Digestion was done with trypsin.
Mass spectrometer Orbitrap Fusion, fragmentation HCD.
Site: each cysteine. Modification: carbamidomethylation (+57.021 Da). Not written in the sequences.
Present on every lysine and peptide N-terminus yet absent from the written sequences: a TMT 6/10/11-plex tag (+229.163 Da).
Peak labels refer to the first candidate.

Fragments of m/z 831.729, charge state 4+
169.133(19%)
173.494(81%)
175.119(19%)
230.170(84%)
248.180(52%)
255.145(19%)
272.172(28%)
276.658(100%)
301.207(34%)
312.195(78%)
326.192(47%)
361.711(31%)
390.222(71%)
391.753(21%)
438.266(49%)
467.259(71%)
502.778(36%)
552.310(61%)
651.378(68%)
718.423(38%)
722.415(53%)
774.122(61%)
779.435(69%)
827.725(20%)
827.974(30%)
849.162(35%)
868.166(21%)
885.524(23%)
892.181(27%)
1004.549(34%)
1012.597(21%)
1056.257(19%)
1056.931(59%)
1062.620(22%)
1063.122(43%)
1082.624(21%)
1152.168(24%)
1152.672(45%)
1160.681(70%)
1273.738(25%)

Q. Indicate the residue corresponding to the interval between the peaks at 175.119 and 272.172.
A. Gap: 97.053 | Match: proline (P) | Residue mass: 97.053

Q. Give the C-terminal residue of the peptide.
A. Arginine, R.

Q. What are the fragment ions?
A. 175.119 y1, 230.170 whole tag, 255.145 y2-17, 272.172 y2, 276.658 b3^2, 301.207 b1, 326.192 b4^2, 361.711 b5^2, 390.222 b6^2, 391.753 y6^2, 438.266 b2, 467.259 b8^2, 502.778 b9^2, 552.310 b3, 651.378 b4, 718.423 y12^2, 722.415 b5, 774.122 y18^3, 779.435 b6, 849.162 y21^3, 868.166 y22^3, 885.524 internal PVTTKE, 1004.549 b9, 1062.620 y16^2, 1063.122 y16^2 iso1, 1152.168 y18-17^2, 1152.672 y18-17^2 iso1, 1160.681 y18^2

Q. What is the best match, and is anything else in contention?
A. AHNVAGPGAPVTTKEPVTVQEILQRPR
Certainty: firm, 99%
Runners-up: none close

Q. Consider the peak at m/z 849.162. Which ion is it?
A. The signal at m/z 849.162 is annotated y21^3: the last 21 residues (PGAPVTTKEPVTVQEILQRPR), charge 3+.

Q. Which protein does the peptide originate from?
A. Myosin-binding protein C, cardiac-type (A0A8D1JYK6), residues 1131 to 1157; it is shared, with other genes numbering 26.